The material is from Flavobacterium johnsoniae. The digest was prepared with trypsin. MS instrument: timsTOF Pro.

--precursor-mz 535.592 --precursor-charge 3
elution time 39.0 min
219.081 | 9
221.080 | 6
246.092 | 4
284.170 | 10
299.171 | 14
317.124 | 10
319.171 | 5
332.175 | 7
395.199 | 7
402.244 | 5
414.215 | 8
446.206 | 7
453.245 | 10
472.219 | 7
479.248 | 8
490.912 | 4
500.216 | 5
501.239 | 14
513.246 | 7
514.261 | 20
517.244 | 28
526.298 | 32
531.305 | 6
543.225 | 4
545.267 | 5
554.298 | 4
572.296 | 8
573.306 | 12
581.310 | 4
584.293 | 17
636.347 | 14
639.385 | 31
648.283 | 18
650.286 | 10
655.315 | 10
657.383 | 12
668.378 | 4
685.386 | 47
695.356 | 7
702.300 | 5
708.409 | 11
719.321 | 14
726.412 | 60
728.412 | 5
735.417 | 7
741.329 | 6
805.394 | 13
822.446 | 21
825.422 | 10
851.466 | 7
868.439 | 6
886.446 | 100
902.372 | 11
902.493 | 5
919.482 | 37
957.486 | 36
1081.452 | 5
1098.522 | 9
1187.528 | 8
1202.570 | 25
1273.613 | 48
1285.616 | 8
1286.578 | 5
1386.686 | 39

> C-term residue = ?
Lysine, i.e. K.

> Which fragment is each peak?
284.17 = y2 +HK; 526.30 = y4 +IE; 639.39 = y5 +L; 726.41 = y6 +S; 886.45 = y7 +C[+57.0215]; 957.49 = y8 +A; 479.25 = y8^2; 1202.57 = y10 +NM; 1273.61 = y11 +A; 1386.69 = y12 +L; 219.08 = b2 +AM[+15.9949]; 517.24 = b5 +LAN; 648.28 = b6 +M; 719.32 = b7 +A; 395.20 = y3-18; 708.41 = y6-18; 868.44 = y7-18; 453.25 = b5-64; 500.22 = b5-17; 702.30 = b7-17; 514.26 = parent-64^3; 246.09 = internal-NM; 299.17 = internal-LAN; 446.21 = internal-M[+15.9949]LAN

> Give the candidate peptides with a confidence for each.
AM[+15.9949]LANMAC[+57.0215]SLIEHK
Probability: 0.99